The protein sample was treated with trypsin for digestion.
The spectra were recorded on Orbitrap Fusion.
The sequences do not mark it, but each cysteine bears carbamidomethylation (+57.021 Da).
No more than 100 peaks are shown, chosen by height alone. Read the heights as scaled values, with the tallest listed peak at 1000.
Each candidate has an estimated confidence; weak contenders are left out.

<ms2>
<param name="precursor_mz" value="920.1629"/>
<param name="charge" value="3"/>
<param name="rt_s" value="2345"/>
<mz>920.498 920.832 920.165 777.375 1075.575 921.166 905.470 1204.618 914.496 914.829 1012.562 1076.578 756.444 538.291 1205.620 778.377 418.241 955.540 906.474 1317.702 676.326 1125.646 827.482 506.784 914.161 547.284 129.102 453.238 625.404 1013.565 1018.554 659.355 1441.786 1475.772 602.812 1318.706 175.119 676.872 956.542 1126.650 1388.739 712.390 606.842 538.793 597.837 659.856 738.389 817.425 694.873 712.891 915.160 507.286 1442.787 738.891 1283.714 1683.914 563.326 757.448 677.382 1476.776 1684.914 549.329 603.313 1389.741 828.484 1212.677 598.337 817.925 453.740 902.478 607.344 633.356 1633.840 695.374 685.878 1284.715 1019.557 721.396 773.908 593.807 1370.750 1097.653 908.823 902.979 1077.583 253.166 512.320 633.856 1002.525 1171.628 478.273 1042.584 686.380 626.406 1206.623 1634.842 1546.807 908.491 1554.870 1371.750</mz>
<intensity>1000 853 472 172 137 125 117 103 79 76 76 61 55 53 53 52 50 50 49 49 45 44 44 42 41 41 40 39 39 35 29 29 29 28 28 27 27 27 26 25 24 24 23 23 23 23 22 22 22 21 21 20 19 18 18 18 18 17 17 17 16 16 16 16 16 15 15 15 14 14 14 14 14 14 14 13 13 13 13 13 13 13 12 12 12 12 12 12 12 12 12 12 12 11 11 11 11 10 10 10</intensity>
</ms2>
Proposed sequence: LRELLMAQGLSASALEGLKTEEGSVR 99%
Modified residues: none | Chemical formula: C117H204N34O40S | Monoisotopic mass: 2757.4695 Da | Precursor mass error: -0.9 ppm | Matched intensity: 98% | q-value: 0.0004 | Measured neutral mass: 2757.467 Da | Order not fixed by the main ion series: L1-L4, G23-V25
Fragment matches: y1 at 175.119 | b2-NH3 at 253.166 | y4 at 418.241 | y8++ at 453.238 | y8++ iso1 at 453.740 | b8++ at 478.273 | b9++ at 506.784 | b9++ iso1 at 507.286 | b4 at 512.320 | y10++ at 538.291 | y10++ iso1 at 538.793 | y5 at 547.284 | b10++ at 563.326 | y11-H2O++ at 593.807 | b11-H2O++ at 597.837 | b11-H2O++ iso1 at 598.337 | y11++ at 602.812 | y11++ iso1 at 603.313 | b11++ at 606.842 | b11++ iso1 at 607.344 | b5 at 625.404 | b5 iso1 at 626.406 | b12-H2O++ at 633.356 | b12-H2O++ iso1 at 633.856 | y12++ at 659.355 | y12++ iso1 at 659.856 | y6 at 676.326 | b13-H2O++ at 676.872 | b13++ at 685.878 | b13++ iso1 at 686.380 | y13++ at 694.873 | y13++ iso1 at 695.374 | b14-H2O++ at 712.390 | b14-H2O++ iso1 at 712.891 | b14++ at 721.396 | y14++ at 738.389 | y14++ iso1 at 738.891 | b6 at 756.444 | b6 iso1 at 757.448 | y15++ at 773.908 | y7 at 777.375 | y7 iso1 at 778.377 | y16++ at 817.425 | y16++ iso1 at 817.925 | b7 at 827.482 | b7 iso1 at 828.484 | y18++ at 902.478 | y18++ iso1 at 902.979 | y8 at 905.470 | y8 iso1 at 906.474 | parent-H2O+++ at 914.161 | parent-NH3+++ at 914.496 | parent-NH3+++ iso1 at 914.829 | parent-NH3+++ iso2 at 915.160 | parent+++ at 920.165 | parent+++ iso1 at 920.498 | parent+++ iso2 at 920.832 | parent+++ iso3 at 921.166 | b8 at 955.540 | b8 iso1 at 956.542 | b9 at 1012.562 | b9 iso1 at 1013.565 | y9 at 1018.554 | y9 iso1 at 1019.557 | y10 at 1075.575 | y10 iso1 at 1076.578 | y10 iso2 at 1077.583 | a10 at 1097.653 | b10 at 1125.646 | b10 iso1 at 1126.650 | y23-H2O++ at 1171.628 | y11 at 1204.618 | y11 iso1 at 1205.620 | y11 iso2 at 1206.623 | b11 at 1212.677 | b12 at 1283.714 | b12 iso1 at 1284.715 | y12 at 1317.702 | y12 iso1 at 1318.706 | b13 at 1370.750 | b13 iso1 at 1371.750 | y13 at 1388.739 | y13 iso1 at 1389.741 | b14 at 1441.786 | b14 iso1 at 1442.787 | y14 at 1475.772 | y14 iso1 at 1476.776 | y15 at 1546.807 | b15 at 1554.870 | y16 at 1633.840 | y16 iso1 at 1634.842 | b16 at 1683.914 | b16 iso1 at 1684.914